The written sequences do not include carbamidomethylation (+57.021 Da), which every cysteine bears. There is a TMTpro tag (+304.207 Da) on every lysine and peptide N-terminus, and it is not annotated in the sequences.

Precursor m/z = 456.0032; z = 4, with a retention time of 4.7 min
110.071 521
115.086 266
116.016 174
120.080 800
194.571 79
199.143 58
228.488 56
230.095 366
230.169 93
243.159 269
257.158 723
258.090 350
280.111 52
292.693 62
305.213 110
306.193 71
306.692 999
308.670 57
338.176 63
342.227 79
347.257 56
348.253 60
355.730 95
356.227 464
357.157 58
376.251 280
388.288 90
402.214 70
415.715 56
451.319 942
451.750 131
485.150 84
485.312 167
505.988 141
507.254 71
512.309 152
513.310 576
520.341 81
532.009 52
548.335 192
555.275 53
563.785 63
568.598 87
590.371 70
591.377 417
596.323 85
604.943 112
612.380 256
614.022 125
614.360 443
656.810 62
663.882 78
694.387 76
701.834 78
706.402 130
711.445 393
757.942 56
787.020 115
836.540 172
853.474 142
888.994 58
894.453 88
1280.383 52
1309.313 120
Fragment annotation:
ion	m/z
imm H	110.071
imm F	120.080
VV internal	199.143
PC-CO internal	230.095
b2^2+	257.158
PC internal	258.090
cleaved tag	305.213
b3^2+	306.692
a1	348.253
b4^2+	356.227
VPC internal	357.157
b1	376.251
y1	451.319
precursor-NH3^4+	451.750
a2	485.312
y6^2+	507.254
b2	513.310
y2	520.341
y3	591.377
b3	612.380
y4	706.402
b4	711.445
y5	853.474
Top candidate: AHVVPCFDAS(-h2o)K
Estimated probability: 0.90
Modified residues: dehydration on S10 | Formula: C70[13C]14H131N17[15N]4O21S | Intensity explained: 65% | Cleavages seen: 10 of 10 | Source protein: Filamin-A (FLNA, P21333) | Precursor neutral mass: 1819.984 Da | Order taken from the database: none

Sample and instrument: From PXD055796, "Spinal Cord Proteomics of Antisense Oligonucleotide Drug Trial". Source organism: Homo sapiens. Experimental condition: run type: fraction series; material: spinal cord tissue; extract: high-pH reversed-phase peptide fraction; fraction: 05. Protein digestion was performed with trypsin. Acquisition: HCD on Orbitrap Astral.